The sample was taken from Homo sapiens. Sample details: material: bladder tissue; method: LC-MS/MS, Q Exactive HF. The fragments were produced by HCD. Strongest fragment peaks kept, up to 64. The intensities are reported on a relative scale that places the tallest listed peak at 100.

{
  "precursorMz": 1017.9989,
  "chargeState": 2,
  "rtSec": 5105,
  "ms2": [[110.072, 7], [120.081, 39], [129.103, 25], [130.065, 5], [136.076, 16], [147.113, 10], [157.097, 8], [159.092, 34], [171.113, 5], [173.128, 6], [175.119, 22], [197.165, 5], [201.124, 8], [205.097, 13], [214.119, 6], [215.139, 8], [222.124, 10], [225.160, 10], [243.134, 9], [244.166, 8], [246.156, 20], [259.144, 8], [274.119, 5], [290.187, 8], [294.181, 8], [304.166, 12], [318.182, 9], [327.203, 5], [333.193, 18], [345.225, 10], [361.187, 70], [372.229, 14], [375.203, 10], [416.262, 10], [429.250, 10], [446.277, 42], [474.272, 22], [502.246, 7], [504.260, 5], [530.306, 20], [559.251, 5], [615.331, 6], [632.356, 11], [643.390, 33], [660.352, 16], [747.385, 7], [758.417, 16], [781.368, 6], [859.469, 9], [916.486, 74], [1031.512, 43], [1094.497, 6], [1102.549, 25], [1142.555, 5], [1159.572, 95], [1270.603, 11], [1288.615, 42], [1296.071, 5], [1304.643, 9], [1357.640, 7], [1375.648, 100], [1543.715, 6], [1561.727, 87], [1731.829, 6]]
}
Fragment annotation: 175.119 -> y1+ +R, 246.156 -> y2+ +A, 345.225 -> y3+ +V, 416.262 -> y4+ +A, 530.306 -> y5+ +N, 643.390 -> y6+ +I, 758.417 -> y7+ +D, 859.469 -> y8+ +T, 916.486 -> y9+ +G, 1031.512 -> y10+ +D, 1102.549 -> y11+ +A, 1159.572 -> y12+ +G, 1288.615 -> y13+ +E, 1375.648 -> y14+ +S, 1561.727 -> y15+ +W, 781.368 -> y15++, 1731.829 -> y17+ +GI, 157.097 -> b2+ +GV, 304.166 -> b3+ +F, 361.187 -> b4+ +G, 474.272 -> b5+ +I, 660.352 -> b6+ +W, 747.385 -> b7+ +S, 1142.555 -> y12-NH3+, 1270.603 -> y13-H2O+, 1357.640 -> y14-H2O+, 1543.715 -> y15-H2O+, 129.103 -> a2+, 333.193 -> a4+, 446.277 -> a5+, 632.356 -> a6+, 171.113 -> int(GI), 205.097 -> int(FG), 274.119 -> int(WS), 318.182 -> int(FGI), 504.260 -> int(FGIW), 120.081 -> imm(F), 159.092 -> imm(W)
What it could be:
- GVFGIWSEGADGTDINAVAR | firm, 99%
Modified residues: none
Calculated mass: 2033.9807 Da
Error: +1.3 ppm
Explained intensity: 83%
Bond coverage: 18 of 19
Order not shown by the fragments: G1-V2